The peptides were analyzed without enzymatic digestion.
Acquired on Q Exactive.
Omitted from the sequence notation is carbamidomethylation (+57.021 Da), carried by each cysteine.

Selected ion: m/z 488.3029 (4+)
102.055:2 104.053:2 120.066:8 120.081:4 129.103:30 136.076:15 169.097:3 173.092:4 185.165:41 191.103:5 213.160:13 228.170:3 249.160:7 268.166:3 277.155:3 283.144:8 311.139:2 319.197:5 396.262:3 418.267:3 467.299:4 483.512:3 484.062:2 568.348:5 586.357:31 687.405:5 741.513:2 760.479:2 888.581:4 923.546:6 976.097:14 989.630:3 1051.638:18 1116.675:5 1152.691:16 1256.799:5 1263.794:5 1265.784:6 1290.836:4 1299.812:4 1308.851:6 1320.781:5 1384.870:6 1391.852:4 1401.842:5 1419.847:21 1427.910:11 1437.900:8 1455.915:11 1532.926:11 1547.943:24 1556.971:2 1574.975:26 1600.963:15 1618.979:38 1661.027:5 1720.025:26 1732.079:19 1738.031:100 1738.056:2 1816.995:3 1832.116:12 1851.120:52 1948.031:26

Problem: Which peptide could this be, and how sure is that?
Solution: {"VLYFKLRSKKTPAVKAT": "near certain"}

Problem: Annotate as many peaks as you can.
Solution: 102.06 y1-H2O, 120.07 y1, 120.08 immonium F, 136.08 immonium Y, 169.10 int(PA), 173.09 y2-H2O, 185.17 a2, 191.10 y2, 213.16 b2, 228.17 int(VK), 249.16 int(LY-CO), 268.17 int(PAV), 277.16 int(LY), 283.14 int(YF-CO), 311.14 int(YF), 319.20 y3, 396.26 int(PAVK), 418.27 y4, 467.30 int(PAVKA), 568.35 b9^2+, 586.36 y6, 687.41 y7, 1263.79 b10, 1299.81 y12, 1427.91 y13, 1532.93 b13, 1556.97 y14-H2O, 1574.98 y14, 1720.03 y15-H2O, 1738.03 y15, 1851.12 y16

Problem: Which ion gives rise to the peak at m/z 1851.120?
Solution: m/z 1851.120 is assigned as y16, that is, the last 16 residues (LYFKLRSKKTPAVKAT), charge 1+.

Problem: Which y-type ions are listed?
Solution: y1, y2, y3, y4, y6, y7, y12, y13, y14, y15 and y16.

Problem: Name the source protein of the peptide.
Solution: ATP synthase F(0) complex subunit k, mitochondrial (ATP5MK, Q96IX5), residues 42 to 58.